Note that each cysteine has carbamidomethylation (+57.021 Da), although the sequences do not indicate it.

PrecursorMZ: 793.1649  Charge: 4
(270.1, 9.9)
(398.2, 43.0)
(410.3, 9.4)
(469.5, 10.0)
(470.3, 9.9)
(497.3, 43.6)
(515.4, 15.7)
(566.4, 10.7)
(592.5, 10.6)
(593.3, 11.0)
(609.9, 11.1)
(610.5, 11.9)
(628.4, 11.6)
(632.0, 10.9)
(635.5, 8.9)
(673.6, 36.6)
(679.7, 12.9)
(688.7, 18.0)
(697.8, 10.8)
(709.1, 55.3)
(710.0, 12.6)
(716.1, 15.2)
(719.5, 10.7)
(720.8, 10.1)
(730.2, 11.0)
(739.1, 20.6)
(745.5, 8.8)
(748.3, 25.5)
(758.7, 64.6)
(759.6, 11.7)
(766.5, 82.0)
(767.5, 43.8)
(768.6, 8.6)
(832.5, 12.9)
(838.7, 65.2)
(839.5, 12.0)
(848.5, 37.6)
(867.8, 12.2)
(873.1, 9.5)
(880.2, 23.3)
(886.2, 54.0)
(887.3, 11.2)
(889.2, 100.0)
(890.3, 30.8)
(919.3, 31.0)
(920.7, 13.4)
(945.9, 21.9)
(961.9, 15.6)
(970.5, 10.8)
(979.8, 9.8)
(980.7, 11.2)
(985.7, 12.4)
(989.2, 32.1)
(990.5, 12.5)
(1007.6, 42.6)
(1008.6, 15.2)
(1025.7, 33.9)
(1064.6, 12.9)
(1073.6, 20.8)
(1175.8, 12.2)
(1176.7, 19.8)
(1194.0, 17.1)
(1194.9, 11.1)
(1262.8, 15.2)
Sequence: ESAQVLRPGSPASLTCVAPLSDVDFQLRR, firm
Chemical formula: C136H225N41O44S
Measured neutral mass: 3168.630 Da
Peak assignments:
  398.2 b4-H2O
  515.4 b5
  593.3 y15^3
  610.5 b6-H2O
  628.4 b6
  673.6 y11^2
  688.7 b14-H2O^2
  697.8 b14^2
  709.1 y12^2
  716.1 y19^3
  719.5 y5
  748.3 b15^2
  758.7 y13^2
  766.5 b7-H2O
  767.5 b7-H2O 13C
  838.7 y14^2
  848.5 y23^3
  886.2 y24^3
  889.2 y15^2
  919.3 y25^3
  920.7 b9-H2O
  945.9 y16^2
  961.9 b19^2 or y26^3
  989.2 y17^2
  1007.6 b10-H2O
  1008.6 b10-H2O 13C
  1025.7 b10
  1175.8 b12-H2O
  1176.7 b12-NH3
  1194.0 y22^2 or b12
  1262.8 b13-H2O or y23-H2O^2

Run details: The sample was obtained from Ovis aries. Sample conditions: strain: Ile-de-France; material: granulosa cells from preovulatory follicles; fraction: gel band 1. The digest was prepared with trypsin. Instrument | LTQ Orbitrap Velos. Expect fragment mass errors of up to 0.5 m/z.